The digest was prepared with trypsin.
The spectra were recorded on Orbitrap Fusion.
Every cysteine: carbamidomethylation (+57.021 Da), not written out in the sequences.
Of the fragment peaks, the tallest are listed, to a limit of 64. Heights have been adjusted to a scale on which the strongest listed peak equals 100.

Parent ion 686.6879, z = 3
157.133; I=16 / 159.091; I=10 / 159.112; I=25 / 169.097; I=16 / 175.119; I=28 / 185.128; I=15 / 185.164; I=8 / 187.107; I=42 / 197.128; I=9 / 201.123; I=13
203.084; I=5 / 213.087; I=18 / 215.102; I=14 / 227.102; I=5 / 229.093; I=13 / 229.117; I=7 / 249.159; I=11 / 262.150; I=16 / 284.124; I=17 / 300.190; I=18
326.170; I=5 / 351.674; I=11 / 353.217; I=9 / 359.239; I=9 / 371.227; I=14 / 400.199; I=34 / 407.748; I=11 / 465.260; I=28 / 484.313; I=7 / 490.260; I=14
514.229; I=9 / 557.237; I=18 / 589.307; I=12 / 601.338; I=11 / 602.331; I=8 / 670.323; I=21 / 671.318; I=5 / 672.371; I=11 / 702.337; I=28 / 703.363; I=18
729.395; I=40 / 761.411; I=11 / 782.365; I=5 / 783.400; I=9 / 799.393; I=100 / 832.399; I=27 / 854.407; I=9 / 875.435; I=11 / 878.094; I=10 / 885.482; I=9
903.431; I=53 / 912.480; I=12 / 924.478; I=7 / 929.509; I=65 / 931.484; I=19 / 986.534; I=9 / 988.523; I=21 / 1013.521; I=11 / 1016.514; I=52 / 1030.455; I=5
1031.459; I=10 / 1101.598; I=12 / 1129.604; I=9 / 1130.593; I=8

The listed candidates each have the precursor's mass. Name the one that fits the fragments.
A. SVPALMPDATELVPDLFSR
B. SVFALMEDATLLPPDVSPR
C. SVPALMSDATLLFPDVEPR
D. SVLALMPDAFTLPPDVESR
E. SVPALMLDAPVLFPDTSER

D, i.e. SVLALMPDAFTLPPDVESR.

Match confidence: 99%
Peak identities: 175.12 [y1]; 262.15 [y2]; 490.26 [y4]; 702.34 [y6]; 351.67 [y6++]; 799.39 [y7]; 400.20 [y7++]; 912.48 [y8]; 1013.52 [y9]; 187.11 [b2]; 300.19 [b3]; 371.23 [b4]; 484.31 [b5]; 782.37 [y7-NH3]; 169.10 [b2-H2O]; 353.22 [b4-H2O]; 159.11 [a2]; 284.12 [internal-PDA]
Further peaks fit a co-eluting peptide: RFGLDGGEALIPAMEQIIK [z=3] - 589.31 [b5]; 903.43 [b9]; 929.51 [y8]; 1016.51 [b10]; 1129.60 [b11]